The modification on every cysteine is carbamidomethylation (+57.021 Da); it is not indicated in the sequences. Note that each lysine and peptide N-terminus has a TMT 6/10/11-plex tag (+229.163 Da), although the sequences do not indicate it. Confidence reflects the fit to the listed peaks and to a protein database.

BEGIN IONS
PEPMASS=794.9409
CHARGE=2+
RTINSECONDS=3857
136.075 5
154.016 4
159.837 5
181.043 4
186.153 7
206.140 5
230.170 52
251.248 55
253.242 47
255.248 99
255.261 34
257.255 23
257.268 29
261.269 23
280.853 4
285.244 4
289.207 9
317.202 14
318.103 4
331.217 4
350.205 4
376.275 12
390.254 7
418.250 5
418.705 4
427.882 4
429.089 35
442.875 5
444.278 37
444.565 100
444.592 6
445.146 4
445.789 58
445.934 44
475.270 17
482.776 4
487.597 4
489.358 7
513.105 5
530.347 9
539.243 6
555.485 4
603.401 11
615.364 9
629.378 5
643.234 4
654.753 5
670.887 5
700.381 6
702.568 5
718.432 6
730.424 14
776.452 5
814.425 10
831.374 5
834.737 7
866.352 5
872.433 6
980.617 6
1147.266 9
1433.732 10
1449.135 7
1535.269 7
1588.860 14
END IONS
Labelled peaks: 376.28 y1 +K | 489.36 y2 +L | 603.40 y3 +N | 718.43 y4 +D | 317.20 b1 +S | 418.25 b2 +T | 475.27 b3 +G | 700.38 b6 +PAG | 814.43 b8 +GG | 289.21 a1 | 390.25 a2 | 1588.86 prec | 230.17 cleaved tag
Matches:
  STGPAGGGGDNLK | 0.90
Monoisotopic mass: 1587.8622 Da | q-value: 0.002 | Precursor neutral mass: 1587.867 Da | Stretches of unproven order: P4-G6

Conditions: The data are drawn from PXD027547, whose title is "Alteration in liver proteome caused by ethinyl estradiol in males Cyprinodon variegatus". Organism of origin: Cyprinodon variegatus. Sample conditions: run type: fraction series; material: liver; sex: male; TMT mix: 5 ethinyl estradiol 100 ng/L pools and 5 solvent control (DMSO) pools; time: 7 days exposure. Digestion protease: trypsin. MS instrument: LTQ Orbitrap Elite.